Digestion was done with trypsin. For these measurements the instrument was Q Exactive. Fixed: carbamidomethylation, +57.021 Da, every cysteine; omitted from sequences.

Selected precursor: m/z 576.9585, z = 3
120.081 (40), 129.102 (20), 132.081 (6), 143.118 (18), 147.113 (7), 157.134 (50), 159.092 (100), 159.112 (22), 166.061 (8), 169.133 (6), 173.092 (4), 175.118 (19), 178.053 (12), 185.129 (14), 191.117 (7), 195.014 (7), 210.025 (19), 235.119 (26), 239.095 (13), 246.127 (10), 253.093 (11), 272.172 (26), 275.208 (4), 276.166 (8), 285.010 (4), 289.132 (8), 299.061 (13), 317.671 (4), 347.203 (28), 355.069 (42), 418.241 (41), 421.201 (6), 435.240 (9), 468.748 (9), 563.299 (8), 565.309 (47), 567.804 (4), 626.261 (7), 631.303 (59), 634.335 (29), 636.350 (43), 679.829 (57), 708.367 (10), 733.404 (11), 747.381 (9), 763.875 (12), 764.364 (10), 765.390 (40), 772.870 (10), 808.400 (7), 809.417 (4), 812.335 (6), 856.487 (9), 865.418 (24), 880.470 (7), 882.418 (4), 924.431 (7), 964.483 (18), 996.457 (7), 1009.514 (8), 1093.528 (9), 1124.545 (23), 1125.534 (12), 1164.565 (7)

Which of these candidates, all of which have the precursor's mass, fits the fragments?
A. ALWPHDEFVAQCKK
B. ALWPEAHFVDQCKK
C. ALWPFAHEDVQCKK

A
In terms of matched b and y ions, the counts are 15 for A, 8 for B and 8 for C.

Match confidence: firm, 99%
Assignments: 147.113 (y1), 275.208 (y2), 435.240 (y3), 563.299 (y4), 634.335 (y5), 317.671 (y5²⁺), 733.404 (y6), 880.470 (y7), 1009.514 (y8), 1124.545 (y9), 631.303 (y10²⁺), 679.829 (y11²⁺), 772.870 (y12²⁺), 185.129 (b2), 996.457 (b8), 129.102 (y1-H2O), 764.364 (y12-NH3²⁺), 157.134 (a2), 235.119 (internal-PH), 253.093 (internal-HD), 289.132 (internal-CK), 421.201 (internal-WPH), 626.261 (internal-PHDEF), 120.081 (imm(F)), 159.092 (imm(W))